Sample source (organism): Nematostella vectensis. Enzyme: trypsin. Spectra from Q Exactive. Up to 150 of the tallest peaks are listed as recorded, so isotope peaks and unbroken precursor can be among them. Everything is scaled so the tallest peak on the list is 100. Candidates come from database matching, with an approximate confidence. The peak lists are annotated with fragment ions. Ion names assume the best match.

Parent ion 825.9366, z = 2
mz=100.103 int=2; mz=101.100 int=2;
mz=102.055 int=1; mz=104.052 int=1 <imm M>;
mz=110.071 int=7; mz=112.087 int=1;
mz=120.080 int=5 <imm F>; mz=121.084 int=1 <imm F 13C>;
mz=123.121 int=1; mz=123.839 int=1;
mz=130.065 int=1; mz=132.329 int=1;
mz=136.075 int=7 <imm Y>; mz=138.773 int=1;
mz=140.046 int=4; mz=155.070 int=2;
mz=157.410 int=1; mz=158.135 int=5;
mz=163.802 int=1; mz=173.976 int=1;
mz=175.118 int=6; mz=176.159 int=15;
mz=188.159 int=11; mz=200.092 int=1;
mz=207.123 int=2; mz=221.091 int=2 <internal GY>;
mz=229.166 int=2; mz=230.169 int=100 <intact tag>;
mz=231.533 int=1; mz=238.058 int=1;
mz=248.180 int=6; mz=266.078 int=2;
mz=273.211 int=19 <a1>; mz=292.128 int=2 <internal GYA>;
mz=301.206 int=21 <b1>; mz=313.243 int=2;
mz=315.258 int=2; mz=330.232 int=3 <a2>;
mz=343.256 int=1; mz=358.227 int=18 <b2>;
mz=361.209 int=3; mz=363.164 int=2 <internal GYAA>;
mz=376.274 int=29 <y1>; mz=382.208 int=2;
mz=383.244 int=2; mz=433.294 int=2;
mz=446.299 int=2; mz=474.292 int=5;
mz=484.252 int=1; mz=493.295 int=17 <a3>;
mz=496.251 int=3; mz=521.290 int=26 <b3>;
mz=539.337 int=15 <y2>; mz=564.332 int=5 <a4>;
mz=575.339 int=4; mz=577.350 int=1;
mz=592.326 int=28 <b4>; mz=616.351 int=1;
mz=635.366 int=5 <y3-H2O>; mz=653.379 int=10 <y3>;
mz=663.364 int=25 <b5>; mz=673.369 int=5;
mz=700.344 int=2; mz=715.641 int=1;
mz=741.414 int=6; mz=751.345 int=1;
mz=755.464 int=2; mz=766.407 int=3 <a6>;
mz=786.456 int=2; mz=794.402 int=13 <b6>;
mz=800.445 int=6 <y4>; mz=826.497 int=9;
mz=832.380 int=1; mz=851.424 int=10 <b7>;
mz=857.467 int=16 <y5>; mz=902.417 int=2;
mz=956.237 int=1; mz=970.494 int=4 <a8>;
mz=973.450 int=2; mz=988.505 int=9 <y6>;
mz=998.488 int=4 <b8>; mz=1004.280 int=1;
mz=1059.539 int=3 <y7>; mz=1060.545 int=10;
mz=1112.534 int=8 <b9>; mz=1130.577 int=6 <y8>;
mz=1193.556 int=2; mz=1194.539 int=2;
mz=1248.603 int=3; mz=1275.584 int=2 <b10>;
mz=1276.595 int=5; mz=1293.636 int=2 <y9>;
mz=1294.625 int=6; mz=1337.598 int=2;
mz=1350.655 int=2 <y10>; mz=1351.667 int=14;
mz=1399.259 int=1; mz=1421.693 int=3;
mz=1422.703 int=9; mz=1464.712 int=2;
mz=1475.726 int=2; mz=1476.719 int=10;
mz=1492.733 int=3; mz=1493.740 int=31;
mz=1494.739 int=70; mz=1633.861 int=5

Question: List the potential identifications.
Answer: (tmt)-AGYAAMGFNYK(tmt) [0.99]

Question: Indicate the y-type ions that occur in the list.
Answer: y1, y2, y3, y4, y5, y6, y7, y8, y9 and y10.

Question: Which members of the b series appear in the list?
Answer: b1, b2, b3, b4, b5, b6, b7, b8, b9 and b10.